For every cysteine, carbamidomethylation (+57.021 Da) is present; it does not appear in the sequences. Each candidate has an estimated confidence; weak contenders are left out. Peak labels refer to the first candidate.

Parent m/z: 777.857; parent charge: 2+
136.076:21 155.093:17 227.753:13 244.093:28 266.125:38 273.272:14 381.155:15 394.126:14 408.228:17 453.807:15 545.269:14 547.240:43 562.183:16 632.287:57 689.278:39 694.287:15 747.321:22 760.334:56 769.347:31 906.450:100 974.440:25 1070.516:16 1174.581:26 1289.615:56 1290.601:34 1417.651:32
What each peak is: 545.269 is y5+, 632.287 is y6+ +S, 747.321 is y7+ +D, 974.440 is y9+ +NL, 1174.581 is y11+ +SI, 1289.615 is y12+ +D, 1417.651 is y13+ +Q, 266.125 is b2+ +HQ, 381.155 is b3+ +D, 1070.516 is y10-NH3+, 769.347 is precursor-NH3++, 244.093 is int QD
Likeliest peptide: HQDSINLDSPSEGR
Match probability: 0.99
Molecular formula: C62H99N21O26
Explained intensity: 47%
Backbone bonds with an ion: 7 of 13
Source protein: Leucine aminopeptidase A (lapA, Q2U1F3)
Protein's organism: Aspergillus oryzae
Order not shown by the fragments: S4-I5, N6-L7, P10-R14

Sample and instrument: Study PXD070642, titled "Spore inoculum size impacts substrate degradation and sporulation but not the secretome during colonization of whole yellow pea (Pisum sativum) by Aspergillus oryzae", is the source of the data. Organisms in this study: Lathyrus oleraceus and Aspergillus oryzae RIB40. Conditions of this sample: material: aqueous extract of colonized pea; time: 7 days; medium: whole yellow pea (solid-state fermentation). Enzyme: trypsin. Measured on Orbitrap Exploris 480.